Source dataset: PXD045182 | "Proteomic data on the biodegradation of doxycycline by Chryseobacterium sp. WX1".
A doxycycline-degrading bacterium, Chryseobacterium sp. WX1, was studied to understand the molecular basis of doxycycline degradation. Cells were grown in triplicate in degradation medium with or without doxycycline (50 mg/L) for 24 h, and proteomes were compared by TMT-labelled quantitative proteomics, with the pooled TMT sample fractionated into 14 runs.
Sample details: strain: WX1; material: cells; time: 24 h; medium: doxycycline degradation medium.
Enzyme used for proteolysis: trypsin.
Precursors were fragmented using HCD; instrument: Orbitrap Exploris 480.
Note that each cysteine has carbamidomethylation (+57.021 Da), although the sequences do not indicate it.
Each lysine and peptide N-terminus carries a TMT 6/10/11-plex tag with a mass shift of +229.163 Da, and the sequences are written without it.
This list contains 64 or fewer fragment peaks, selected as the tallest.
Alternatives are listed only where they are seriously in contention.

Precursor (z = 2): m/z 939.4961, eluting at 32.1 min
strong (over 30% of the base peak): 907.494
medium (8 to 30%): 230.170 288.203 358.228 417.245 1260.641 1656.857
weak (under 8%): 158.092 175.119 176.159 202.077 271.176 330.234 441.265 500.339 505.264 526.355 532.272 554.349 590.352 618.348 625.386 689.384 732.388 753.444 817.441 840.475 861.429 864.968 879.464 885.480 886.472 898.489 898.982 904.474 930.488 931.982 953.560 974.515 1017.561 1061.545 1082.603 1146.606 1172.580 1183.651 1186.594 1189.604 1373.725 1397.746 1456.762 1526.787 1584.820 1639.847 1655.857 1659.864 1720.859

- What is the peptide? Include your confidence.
  QM(ox)IAQSIETVDEIR - 99%

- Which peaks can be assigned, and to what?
  y1-NH3 158.092, y1 175.119, tag ion 230.170, y2-NH3 271.176, y2 288.203, a1 330.234, b1 358.228, y3 417.245, b2-CH4SO 441.265, b2 505.264, y4 532.272, b3-CH4SO 554.349, a3 590.352, b3 618.348, b4-CH4SO 625.386, b4 689.384, y6 732.388, b5-CH4SO 753.444, b5 817.441, b6-CH4SO 840.475, y7 861.429, b6-H2O 886.472, b6 904.474, precursor-CH4SO++ 907.494, precursor-H2O++ 930.488, b7-CH4SO 953.560, y8 974.515, b7 1017.561, y9 1061.545, b8-CH4SO 1082.603, b8 1146.606, y10-NH3 1172.580, b9-CH4SO 1183.651, y10 1189.604, y11 1260.641, y12 1373.725, b11-CH4SO 1397.746, y13-CH4SO 1456.762, b12-CH4SO 1526.787

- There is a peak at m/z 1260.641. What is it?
  m/z 1260.641: y11, the last 11 residues (AQSIETVDEIR), charge 1+.

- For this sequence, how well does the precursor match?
  The expected m/z is 939.4956, making the error +0.5 ppm.